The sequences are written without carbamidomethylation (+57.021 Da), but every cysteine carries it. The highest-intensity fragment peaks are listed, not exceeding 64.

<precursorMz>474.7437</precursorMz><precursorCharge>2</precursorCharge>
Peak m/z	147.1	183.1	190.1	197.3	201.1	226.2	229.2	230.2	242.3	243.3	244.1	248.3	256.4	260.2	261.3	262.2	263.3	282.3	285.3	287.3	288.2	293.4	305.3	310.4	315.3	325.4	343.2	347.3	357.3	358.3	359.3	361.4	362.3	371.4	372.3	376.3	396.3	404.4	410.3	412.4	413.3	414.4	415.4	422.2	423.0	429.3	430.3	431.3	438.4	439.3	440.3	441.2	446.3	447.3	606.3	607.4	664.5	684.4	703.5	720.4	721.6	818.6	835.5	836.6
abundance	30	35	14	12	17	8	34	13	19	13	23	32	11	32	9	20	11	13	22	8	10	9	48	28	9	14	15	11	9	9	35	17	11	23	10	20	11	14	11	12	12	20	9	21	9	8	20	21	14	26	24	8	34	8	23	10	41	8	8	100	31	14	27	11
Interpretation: LDNCVVTK (very high, 99%)
Elemental formula: C39H69N11O14S
Share of listed intensity explained: 34%
Backbone bonds with an ion: 7 of 7
Species: Saccharomyces cerevisiae
Neutral mass: 947.473 Da
Order not shown by the fragments: none
Peak assignments:
147.1	y1
201.1	a2
229.2	b2
248.3	y2
315.3	a3
343.2	b3
347.3	y3
429.3	y4-NH3
446.3	y4
447.3	y4 isotope
606.3	y5
607.4	y5 isotope
684.4	b6-NH3
720.4	y6
721.6	y6 isotope
835.5	y7
836.6	y7 isotope

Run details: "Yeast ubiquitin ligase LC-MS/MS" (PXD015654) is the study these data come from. Organism(s): Saccharomyces cerevisiae. Sample details: material: cells; medium: synthetic complete medium (SILAC light/heavy); time: early logarithmic phase. The protein sample was treated with trypsin for digestion. Spectra were acquired by CID fragmentation; the instrument was LTQ Orbitrap Velos. Fragment m/z values are accurate only to about 0.5.